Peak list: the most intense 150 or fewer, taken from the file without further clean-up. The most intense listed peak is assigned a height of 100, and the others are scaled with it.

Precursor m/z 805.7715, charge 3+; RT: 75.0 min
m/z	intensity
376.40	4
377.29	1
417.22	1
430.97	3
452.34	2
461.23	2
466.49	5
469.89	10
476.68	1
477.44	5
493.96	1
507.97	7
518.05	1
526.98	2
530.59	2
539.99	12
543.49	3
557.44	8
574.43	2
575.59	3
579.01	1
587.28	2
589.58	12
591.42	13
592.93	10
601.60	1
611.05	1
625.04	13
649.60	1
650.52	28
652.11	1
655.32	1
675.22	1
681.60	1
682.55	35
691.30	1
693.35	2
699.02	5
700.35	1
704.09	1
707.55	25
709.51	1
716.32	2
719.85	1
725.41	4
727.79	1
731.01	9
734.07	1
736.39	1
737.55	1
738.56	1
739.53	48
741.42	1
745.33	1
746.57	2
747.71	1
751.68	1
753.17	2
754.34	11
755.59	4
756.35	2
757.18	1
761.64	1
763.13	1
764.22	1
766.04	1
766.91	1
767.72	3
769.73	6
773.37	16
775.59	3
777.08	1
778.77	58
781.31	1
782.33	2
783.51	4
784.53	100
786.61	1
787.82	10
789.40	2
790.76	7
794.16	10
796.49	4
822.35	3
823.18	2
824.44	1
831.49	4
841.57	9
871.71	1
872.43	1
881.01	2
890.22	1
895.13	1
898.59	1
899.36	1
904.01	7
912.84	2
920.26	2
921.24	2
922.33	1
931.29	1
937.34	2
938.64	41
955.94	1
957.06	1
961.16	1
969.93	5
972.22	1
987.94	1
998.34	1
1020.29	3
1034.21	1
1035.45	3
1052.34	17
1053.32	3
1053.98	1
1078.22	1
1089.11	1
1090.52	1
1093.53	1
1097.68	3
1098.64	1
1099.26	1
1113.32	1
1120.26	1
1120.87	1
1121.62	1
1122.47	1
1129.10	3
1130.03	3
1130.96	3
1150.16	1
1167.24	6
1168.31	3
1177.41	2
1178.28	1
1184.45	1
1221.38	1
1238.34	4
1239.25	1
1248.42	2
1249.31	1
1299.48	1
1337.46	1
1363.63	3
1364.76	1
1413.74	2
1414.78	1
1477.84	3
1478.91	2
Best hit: [TMT6plex]-K[TMT6plex]LC[Carbamidomethyl]AM[Oxidation]VADNPSYNTK[TMT6plex] [99%]
Mods: a TMT 6/10/11-plex tag on the N-terminus, a TMT 6/10/11-plex tag on K1, carbamidomethylation on C3, oxidation on M5 and a TMT 6/10/11-plex tag on K15
Calculated monoisotopic mass: 2414.2906 Da
Explained intensity: 43%
Protein match: DNA ligase 3 (LIG3, P49916)
Location: 268-282
Taxon: Homo sapiens
Neutral mass: 2414.293 Da
Identified fragments: 376.40 [y1], 477.44 [y2], 591.42 [y3], 754.34 [y4], 841.57 [y5], 938.64 [y6], 469.89 [y6++], 1052.34 [y7], 778.77 [y12++], 430.97 [b3++], 466.49 [b4++], 539.99 [b5++], 589.58 [b6++], 625.04 [b7++], 1363.63 [b8], 682.55 [b8++], 1477.84 [b9], 739.53 [b9++], 787.82 [b10++], 831.49 [b11++], 377.29 [y1 13C], 1053.32 [y7 13C], 1364.76 [b8 13C], 1478.91 [b9 13C]

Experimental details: Species of origin: Homo sapiens. Sample conditions: run type: fraction series; material: hiPSC-derived pancreatic endocrine cells and adult pancreatic islets (mixed in TMT pool); extract: basic pH reversed-phase peptide fraction. enzyme=trypsin. Mass spectrometer: Orbitrap Fusion. Fragmentation method: CID. Low-resolution MS/MS; allow 0.5 m/z on fragment masses.